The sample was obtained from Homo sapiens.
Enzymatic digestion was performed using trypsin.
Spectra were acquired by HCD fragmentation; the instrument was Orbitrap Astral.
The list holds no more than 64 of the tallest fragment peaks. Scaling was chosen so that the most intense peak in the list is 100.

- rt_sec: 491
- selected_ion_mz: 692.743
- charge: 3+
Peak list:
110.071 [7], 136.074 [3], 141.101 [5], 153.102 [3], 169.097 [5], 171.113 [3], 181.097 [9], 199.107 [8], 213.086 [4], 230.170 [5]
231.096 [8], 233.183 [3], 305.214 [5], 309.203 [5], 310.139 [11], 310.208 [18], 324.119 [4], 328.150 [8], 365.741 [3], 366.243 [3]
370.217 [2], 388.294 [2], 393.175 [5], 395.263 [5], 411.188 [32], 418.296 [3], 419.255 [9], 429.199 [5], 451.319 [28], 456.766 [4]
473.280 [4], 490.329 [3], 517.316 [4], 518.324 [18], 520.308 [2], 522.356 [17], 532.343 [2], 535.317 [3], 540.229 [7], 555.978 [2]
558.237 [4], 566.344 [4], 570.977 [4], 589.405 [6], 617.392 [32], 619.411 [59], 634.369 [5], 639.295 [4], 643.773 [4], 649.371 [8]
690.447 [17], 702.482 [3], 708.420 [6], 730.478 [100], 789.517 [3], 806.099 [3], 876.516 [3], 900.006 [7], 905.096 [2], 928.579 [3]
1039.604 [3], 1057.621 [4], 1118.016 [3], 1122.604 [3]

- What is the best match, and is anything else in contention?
  (tmtpro)-NVVLPTETEVAPAK(tmtpro)
Est. probability: 99%

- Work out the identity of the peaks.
  141.10 → int AP-CO
169.10 → int AP
171.11 → int VA
181.10 → int PT-H2O
199.11 → int PT
213.09 → int TE-H2O
231.10 → int TE
305.21 → whole tag
310.14 → int PTE-H2O
310.21 → y3++
328.15 → int PTE
395.26 → y5++
419.26 → b1
429.20 → int PTET
451.32 → y1
490.33 → a2
518.32 → b2
520.31 → y12+++
522.36 → y2
558.24 → int PTETE
589.41 → a3
617.39 → b3
619.41 → y3
690.45 → y4
702.48 → a4
730.48 → b4
789.52 → y5
928.58 → b6
1039.60 → b7-H2O
1057.62 → b7